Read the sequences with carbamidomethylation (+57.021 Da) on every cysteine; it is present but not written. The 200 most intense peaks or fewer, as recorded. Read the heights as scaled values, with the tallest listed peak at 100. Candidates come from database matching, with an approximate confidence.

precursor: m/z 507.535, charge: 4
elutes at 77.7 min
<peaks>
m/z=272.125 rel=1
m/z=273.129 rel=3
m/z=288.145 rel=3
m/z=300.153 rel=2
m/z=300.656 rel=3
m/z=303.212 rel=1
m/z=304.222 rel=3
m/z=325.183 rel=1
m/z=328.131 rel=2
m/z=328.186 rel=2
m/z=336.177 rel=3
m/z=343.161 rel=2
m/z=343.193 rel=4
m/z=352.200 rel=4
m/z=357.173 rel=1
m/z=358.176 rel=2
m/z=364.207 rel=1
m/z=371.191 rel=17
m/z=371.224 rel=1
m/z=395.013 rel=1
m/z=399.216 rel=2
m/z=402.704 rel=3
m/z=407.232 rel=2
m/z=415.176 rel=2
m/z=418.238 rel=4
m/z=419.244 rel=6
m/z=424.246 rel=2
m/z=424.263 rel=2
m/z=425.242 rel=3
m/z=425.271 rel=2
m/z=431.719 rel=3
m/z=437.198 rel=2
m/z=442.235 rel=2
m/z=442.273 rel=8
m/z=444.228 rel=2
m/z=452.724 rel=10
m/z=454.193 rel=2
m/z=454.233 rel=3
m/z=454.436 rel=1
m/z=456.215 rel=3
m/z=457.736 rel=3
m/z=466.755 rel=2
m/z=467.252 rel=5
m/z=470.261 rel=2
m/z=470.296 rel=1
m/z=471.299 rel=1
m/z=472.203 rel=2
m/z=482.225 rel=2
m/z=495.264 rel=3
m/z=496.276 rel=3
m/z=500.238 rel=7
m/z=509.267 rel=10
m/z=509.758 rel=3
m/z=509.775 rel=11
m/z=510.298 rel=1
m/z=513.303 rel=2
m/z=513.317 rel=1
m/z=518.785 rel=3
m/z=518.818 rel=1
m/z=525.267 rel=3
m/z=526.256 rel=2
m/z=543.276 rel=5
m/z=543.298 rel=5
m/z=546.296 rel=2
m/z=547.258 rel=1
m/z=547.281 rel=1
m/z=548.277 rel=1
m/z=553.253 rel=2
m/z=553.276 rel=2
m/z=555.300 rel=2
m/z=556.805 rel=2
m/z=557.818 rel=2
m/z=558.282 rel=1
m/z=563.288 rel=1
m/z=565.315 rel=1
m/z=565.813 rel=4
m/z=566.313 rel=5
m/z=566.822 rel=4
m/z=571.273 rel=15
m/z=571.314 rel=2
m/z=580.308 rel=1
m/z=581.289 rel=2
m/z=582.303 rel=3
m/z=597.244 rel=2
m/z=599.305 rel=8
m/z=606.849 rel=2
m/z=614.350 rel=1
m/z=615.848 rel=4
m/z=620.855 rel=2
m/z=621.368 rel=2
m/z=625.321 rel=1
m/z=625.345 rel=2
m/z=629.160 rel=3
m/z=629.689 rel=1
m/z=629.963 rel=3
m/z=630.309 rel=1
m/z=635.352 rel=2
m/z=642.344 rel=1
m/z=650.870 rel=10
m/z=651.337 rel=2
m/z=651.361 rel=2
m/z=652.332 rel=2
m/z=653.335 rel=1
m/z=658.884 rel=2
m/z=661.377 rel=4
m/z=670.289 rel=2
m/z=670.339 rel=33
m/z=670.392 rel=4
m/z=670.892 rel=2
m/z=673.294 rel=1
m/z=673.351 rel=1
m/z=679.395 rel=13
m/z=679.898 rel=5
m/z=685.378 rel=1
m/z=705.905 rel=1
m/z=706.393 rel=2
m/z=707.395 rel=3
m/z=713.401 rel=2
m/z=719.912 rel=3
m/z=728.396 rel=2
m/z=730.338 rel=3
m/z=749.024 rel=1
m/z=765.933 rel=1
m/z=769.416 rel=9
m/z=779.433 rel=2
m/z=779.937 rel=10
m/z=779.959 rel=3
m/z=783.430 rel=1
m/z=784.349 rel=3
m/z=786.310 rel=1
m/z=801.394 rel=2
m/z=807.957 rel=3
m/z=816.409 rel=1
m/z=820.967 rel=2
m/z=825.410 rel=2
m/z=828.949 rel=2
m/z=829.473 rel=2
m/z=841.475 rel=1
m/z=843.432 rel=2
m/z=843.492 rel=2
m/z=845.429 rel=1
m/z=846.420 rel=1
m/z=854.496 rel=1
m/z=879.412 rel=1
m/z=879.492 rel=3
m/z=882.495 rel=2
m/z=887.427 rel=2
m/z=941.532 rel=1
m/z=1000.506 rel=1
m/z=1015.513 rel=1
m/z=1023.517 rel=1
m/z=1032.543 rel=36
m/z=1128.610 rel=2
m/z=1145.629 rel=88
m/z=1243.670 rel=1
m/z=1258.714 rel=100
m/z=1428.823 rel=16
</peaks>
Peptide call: VGDVVEAVILTLDREDRK - confident, 99%
Formula: C87H151N25O30
Calculated mass: 2026.1059 Da
Share of listed intensity explained: 54%
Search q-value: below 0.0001
Protein match: 30S ribosomal protein S1 (SAMN05444388_11595, A0A1M6TFV7)
Observed mass: 2026.111 Da
Residues whose order the peaks leave open: V1-D3, T11-D13, R17-K18
Interpreted peaks: 1258.714 is y10 | 1145.629 is y9 | 1032.543 is y8 | 670.339 is b7 | 371.191 is b4 | 1428.823 is y12 | 679.395 is y11(2+) | 769.416 is b8 | 599.305 is b6 | 679.898 is y11(2+) M+1 | 343.193 is y5-H2O(2+) | 352.200 is y5(2+) | 418.238 is y3 | 670.392 is y11-H2O(2+) | 457.736 is y7-NH3(2+) | 300.153 is int VEA | 670.892 is y11-H2O(2+) M+1 | 779.433 is y13(2+) | 706.393 is y12-NH3(2+) | 1128.610 is y9-NH3 | 652.332 is b7-H2O | 801.394 is y6-NH3 | 328.186 is int VVE | 470.261 is b5 | 882.495 is b9 | 581.289 is b6-H2O | 620.855 is y10-H2O(2+) | 705.905 is y12-H2O(2+) | 303.212 is y2 | 653.335 is b7-H2O M+1 | 1015.513 is y8-NH3 | 272.125 is b3 | 685.378 is y5-H2O | 547.281 is y4 | 642.344 is a7 | 854.496 is a9

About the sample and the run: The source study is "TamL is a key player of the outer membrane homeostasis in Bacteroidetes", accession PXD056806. The sample material stems from Flavobacterium johnsoniae. Recorded for this sample: medium: CYE medium. The enzyme used for digestion was trypsin. The mass spectrometer was timsTOF Pro.